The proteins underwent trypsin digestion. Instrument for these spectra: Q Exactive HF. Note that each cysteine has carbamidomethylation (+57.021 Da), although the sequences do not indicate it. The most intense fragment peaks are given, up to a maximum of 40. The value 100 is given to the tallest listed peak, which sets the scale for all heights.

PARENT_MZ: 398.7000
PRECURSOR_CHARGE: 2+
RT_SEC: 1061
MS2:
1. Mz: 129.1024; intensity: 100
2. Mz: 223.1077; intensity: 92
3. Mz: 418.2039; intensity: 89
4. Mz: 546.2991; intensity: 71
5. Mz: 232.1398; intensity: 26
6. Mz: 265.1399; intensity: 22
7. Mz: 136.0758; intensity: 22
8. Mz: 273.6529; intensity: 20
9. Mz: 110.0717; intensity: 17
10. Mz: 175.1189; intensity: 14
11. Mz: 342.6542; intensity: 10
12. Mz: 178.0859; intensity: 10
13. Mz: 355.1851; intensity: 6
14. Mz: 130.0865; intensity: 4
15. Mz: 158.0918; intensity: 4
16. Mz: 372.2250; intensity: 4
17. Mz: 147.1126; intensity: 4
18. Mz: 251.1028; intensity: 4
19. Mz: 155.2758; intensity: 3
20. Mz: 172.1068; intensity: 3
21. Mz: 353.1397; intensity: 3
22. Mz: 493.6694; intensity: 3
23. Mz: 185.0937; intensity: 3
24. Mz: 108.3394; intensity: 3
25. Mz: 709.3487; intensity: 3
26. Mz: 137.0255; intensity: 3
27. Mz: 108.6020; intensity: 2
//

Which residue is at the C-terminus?
Arginine, R.

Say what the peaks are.
y1 +R 175.12
y2 +G 232.14
y4 +GE 418.20
y5 +K 546.30
y5++ 273.65
y6++ +Y 355.19
b2 +SY 251.10
y1-NH3 158.09
y5-NH3++ 265.14
a2 223.11
imm Y 136.08

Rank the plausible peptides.
SYKGEGR 99%

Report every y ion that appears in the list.
y1, y2, y4, y5 and y6.